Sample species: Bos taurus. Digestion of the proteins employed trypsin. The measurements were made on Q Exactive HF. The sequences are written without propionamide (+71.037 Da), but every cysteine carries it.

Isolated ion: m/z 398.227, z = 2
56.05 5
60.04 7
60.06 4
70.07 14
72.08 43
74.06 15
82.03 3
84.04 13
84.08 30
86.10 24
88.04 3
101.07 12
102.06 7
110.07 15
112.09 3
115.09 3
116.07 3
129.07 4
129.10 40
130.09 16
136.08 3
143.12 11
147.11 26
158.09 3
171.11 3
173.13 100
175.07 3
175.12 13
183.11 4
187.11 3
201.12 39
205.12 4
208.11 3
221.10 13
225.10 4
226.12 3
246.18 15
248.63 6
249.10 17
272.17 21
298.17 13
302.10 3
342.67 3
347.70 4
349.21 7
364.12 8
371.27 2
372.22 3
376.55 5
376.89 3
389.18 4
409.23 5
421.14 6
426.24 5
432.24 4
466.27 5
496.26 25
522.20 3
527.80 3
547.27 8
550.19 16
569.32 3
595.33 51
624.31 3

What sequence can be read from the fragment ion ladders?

With m/z 398.227 and charge 2+, the precursor has a neutral mass of 794.439 Da.

y ladder as read from the C-terminus, with water plus a proton (19.018) as the base:
y1 175.12: +156.10 = R
y2 272.17: +97.05 = P
y3 409.23: +137.06 = H
y4 496.26: +87.03 = S
y5 595.33: +99.07 = V
Remainder from the last y ion to MH+: 200.12 = perhaps L/I + S, or T + V (order unknown)

Result: {200.12}VSHPR, incomplete where a mass is shown.

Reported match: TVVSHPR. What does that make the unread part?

200.12 Da is TV, whose residues add up to 200.116.
Calculated mass 794.440 Da; observed 794.439 Da.

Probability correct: 0.99
Assigned peaks:
175.12,y1
272.17,y2
409.23,y3
496.26,y4
248.63,y4++
595.33,y5
298.17,y5++
347.70,y6++
201.12,b2
158.09,y1-NH3
183.11,b2-H2O
74.06,a1
173.13,a2
187.11,internal VS
225.10,internal SH
60.04,Imm-S
70.07,Imm-P
72.08,Imm-V
110.07,Imm-H
112.09,Imm-R-NH3